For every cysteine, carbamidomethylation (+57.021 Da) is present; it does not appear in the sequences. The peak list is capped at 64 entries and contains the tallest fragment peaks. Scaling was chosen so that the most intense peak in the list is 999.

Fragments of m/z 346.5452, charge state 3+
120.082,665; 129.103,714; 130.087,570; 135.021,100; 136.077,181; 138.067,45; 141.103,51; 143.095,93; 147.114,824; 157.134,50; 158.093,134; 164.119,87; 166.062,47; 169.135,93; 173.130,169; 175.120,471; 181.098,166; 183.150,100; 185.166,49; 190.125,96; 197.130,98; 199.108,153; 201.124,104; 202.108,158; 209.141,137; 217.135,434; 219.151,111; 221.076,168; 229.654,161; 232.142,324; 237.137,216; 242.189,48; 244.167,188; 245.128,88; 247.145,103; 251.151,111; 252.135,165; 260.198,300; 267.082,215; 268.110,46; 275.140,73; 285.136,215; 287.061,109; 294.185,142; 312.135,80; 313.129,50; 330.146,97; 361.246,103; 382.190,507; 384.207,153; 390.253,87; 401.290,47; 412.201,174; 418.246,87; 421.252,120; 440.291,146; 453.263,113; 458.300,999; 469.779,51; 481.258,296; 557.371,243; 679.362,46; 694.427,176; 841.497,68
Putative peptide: VPFHVPTIK, probability 0.99
Calculated monoisotopic mass: 1036.6070 Da | Precursor error: +6.6 ppm | Bonds covered: 8 of 8 | Stretches of unproven order: none
Fragment ions: y1 = 147.114; y2 = 260.198; y3 = 361.246; y4 = 458.300; y4^2+ = 229.654; y5 = 557.371; y6 = 694.427; y7 = 841.497; y7^2+ = 421.252; y8^2+ = 469.779; b2 = 197.130; b4 = 481.258; y1-H2O = 129.103; y1-NH3 = 130.087; y2-H2O = 242.189; y4-H2O = 440.291; a2 = 169.135; a4 = 453.263; int(PT-H2O) = 181.098; int(PT) = 199.108; int(HV-CO) = 209.141; int(PF-CO) = 217.135; int(HV) = 237.137; int(PF) = 245.128; int(FH) = 285.136; int(PFH) = 382.190; int(FHV) = 384.207; int(PFHVPT) = 679.362; immonium F = 120.082

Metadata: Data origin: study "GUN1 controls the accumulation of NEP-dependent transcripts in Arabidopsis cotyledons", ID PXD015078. Source organism: Arabidopsis thaliana. Sample details: strain: Col-0; genotype: wild type; material: seedlings (cotyledons); treatment: lincomycin; time: 6 days after sowing; extract: soluble protein fraction. The digesting enzyme was trypsin. Instrument of acquisition: Q Exactive.